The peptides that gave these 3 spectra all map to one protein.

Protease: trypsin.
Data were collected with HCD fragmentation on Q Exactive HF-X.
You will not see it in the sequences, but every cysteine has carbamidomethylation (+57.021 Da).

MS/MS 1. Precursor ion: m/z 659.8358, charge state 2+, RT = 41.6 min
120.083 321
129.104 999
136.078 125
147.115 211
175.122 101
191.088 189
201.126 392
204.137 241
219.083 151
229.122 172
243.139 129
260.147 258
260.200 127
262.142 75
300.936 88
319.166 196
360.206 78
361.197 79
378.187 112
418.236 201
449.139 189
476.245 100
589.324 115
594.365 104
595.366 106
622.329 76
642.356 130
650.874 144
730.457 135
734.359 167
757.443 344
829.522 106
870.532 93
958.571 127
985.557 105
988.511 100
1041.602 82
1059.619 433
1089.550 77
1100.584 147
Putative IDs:
1. M[Oxidation]ADDLVGQINAR, confident, 99%
Interpreted peaks: y1 at 175.122, a2 at 191.088, b2 at 219.083, y3 at 360.206, b4 at 449.139, y7 at 757.443, y8 at 870.532, y9 at 985.557, y10 at 1100.584
Probable co-eluting peptide: MKTEVSQLAALK, 2+, precursor 659.88. Ions: y1 at 147.115, b2 at 260.147, y2 at 260.200, b3 at 361.197, y7 at 730.457, y8 at 829.522, y9 at 958.571, y10 at 1059.619

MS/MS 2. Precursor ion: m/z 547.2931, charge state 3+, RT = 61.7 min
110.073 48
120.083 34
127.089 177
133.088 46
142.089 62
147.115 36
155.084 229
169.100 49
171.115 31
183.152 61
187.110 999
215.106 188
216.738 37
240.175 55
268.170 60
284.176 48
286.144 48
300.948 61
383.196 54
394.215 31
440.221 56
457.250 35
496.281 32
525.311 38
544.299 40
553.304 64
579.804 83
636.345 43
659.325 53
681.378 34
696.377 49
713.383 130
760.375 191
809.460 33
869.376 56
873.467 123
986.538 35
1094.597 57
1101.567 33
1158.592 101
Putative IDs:
1. DVGPIGDIITDLM[Oxidation]HK, confident, 99%
Interpreted peaks: imm. H at 110.073, internal GP-CO at 127.089, y1 at 147.115, internal GP at 155.084, internal IG at 171.115, a2 at 187.110, b2 at 215.106, internal GPI at 268.170, y2 at 284.176, internal IGD at 286.144, internal PIGD at 383.196, internal PIGDI at 496.281, y4 at 544.299, y10++ at 579.804, y11++ at 636.345, y5 at 659.325, y6-CH4SO at 696.377, y13++ at 713.383, y6 at 760.375, y7-CH4SO at 809.460, y7 at 873.467, y8 at 986.538, y10-CH4SO at 1094.597, y9 at 1101.567, y10 at 1158.592

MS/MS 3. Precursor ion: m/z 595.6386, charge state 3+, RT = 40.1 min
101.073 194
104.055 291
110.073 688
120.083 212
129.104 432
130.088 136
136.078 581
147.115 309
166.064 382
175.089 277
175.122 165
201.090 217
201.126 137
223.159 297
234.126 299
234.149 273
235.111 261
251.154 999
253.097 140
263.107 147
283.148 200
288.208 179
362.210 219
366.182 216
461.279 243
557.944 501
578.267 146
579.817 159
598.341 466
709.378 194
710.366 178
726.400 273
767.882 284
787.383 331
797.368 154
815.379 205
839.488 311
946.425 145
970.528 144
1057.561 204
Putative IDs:
1. LHDFSQSMLQHVQSK, confident, 99%
Interpreted peaks: imm. Q at 101.073, imm. M at 104.055, imm. H at 110.073, imm. F at 120.083, y1-H2O at 129.104, y1-NH3 at 130.088, y1 at 147.115, a2 at 223.159, y2 at 234.149, internal FS at 235.111, b2 at 251.154, internal HD at 253.097, internal DF at 263.107, y3 at 362.210, b3 at 366.182, y4 at 461.279, y14+++ at 557.944, y5 at 598.341, y6-NH3 at 709.378, y12++ at 710.366, y6 at 726.400, y13++ at 767.882, a7 at 787.383, b7-H2O at 797.368, b7 at 815.379, y7 at 839.488, b8 at 946.425, y8 at 970.528, y9 at 1057.561

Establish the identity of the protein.
Toxic anion resistance protein (yaaN, A0A1D2LUV1, Brochothrix thermosphacta).

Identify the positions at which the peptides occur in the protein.
MADDLVGQINAR (57-68), LHDFSQSMLQHVQSK (84-98), DVGPIGDIITDLMHK (99-113).

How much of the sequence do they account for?
11% of the protein: 42 of 389 residues.